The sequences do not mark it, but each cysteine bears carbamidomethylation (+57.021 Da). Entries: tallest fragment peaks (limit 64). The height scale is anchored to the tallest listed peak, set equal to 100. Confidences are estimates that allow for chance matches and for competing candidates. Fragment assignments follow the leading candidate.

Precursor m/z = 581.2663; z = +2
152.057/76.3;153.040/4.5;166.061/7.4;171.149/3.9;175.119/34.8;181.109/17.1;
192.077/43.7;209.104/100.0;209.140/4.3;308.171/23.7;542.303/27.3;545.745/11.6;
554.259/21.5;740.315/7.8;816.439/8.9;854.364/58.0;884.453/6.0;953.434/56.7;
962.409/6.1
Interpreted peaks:
175.119 → y1
554.259 → y4
740.315 → y6
854.364 → y7
953.434 → y8
545.745 → y9^2
209.104 → b2
308.171 → b3
181.109 → a2
Likeliest peptide: AHVNADTYDR
Certainty: 99%
Calculated mass: 1160.5210 Da
Precursor mass error: -2.6 ppm
Explained intensity: 64%
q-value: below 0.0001
From protein: Acetyl-coenzyme A synthetase (acs, Q5LSF5)
Residues: 22-31
Organism: Ruegeria pomeroyi
Precursor neutral mass: 1160.518 Da

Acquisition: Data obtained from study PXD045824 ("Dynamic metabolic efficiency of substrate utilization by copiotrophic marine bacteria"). Organisms in this study: Alteromonas macleodii and Ruegeria pomeroyi DSS-3. The sample: strain: DSS-3; material: cells; medium: glucose + acetate. Peptides were produced with trypsin as the protease. Spectra from Orbitrap Fusion.